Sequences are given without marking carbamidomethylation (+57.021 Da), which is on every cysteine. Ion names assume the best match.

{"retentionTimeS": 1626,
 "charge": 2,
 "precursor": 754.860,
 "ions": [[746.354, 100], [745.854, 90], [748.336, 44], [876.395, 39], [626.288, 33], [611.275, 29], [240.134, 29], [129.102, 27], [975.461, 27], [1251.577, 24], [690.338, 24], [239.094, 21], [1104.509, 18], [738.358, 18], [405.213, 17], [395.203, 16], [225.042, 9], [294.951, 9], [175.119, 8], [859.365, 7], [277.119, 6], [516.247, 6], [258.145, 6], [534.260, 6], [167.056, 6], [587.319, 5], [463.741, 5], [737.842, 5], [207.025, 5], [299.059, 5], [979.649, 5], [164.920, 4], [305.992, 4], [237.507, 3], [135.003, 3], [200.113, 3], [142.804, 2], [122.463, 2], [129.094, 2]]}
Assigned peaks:
y1 +R	175.12
y3 +GY	395.20
y5 +SE	611.28
y6 +H	748.34
y7 +Q	876.40
y8 +V	975.46
y9 +E	1104.51
y10 +F	1251.58
y10^2	626.29
y11^2 +K	690.34
b2 +EK	258.15
b3 +F	405.21
b4 +E	534.26
y7-NH3	859.37
b2-H2O	240.13
b4-H2O	516.25
precursor-H2O^2	745.85
internal-FE	277.12
precursor-H2O^2 13C	746.35
Assignment: EKFEVQHSEGYR, probability 99%
Modified residues: none | Theoretical neutral mass: 1507.7056 Da | Species: Homo sapiens | Neutral mass: 1507.705 Da | Residues the ladder does not order: S8-E9, G10-Y11

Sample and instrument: This one is from Homo sapiens. The protease here was trypsin. MS/MS fragmentation: HCD.